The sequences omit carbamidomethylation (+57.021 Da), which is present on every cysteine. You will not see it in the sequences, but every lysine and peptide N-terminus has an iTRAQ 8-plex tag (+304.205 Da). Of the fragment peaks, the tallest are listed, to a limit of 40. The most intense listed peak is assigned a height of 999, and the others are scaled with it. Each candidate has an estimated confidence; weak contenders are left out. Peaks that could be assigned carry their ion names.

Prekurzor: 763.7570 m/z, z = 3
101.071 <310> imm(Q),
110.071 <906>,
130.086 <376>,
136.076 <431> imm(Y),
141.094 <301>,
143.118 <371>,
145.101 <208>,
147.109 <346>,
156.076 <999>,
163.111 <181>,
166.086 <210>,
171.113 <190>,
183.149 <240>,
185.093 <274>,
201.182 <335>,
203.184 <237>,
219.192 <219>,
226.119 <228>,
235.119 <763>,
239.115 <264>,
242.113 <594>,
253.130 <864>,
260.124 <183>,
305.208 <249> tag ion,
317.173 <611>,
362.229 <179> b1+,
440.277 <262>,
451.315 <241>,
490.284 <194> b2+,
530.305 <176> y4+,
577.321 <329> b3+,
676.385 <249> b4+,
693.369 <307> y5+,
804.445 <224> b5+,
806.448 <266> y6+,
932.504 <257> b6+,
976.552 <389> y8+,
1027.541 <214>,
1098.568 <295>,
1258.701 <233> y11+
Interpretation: GQSVQQVGPQGLLYVQQR (prob. 99%)
Formula: C93[13C]7H165N30[15N]O30
Calculated monoisotopic mass: 2288.2544 Da
Precursor error: -2.3 ppm
Explained intensity: 28%
Stretches of unproven order: G8-Q10, G11-L12, V15-R18

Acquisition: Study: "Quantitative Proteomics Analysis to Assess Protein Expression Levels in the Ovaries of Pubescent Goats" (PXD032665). Sample: Capra hircus. The sample: strain: Anhui white goat; material: ovary; itraq mix: prepubertal and pubertal ovaries. The enzyme used for digestion was trypsin. Data were collected on Q Exactive HF.